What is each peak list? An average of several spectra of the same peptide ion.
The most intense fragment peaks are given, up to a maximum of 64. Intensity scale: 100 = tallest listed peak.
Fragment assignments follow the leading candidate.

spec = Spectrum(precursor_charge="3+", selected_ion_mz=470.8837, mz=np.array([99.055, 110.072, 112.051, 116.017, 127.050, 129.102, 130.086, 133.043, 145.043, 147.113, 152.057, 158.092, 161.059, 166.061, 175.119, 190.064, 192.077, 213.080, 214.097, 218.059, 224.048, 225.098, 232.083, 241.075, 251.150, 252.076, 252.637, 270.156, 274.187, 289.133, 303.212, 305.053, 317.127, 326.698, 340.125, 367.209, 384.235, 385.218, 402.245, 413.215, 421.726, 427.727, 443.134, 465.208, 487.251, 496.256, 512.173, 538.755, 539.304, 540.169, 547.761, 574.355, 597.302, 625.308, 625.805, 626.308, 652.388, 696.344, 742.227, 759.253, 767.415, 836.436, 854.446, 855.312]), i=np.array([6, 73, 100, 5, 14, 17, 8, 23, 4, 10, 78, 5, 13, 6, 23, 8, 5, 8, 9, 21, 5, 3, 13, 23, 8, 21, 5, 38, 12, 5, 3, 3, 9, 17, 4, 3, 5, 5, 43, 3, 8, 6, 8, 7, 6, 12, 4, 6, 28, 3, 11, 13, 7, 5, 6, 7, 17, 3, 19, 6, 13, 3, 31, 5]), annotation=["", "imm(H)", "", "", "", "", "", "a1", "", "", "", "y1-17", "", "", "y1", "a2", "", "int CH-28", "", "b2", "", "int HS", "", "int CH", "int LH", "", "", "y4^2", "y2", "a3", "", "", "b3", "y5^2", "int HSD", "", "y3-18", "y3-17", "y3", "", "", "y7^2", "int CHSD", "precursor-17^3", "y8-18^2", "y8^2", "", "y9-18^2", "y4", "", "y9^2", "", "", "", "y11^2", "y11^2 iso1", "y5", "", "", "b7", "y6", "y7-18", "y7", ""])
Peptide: C[Carbamidomethyl]GVCHSDLHQVR - 85% / C[Carbamidomethyl]GVCHSDIHQVR - 15%
Modifications: carbamidomethylation on C1

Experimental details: organism=Escherichia coli. How were the ions fragmented? By HCD.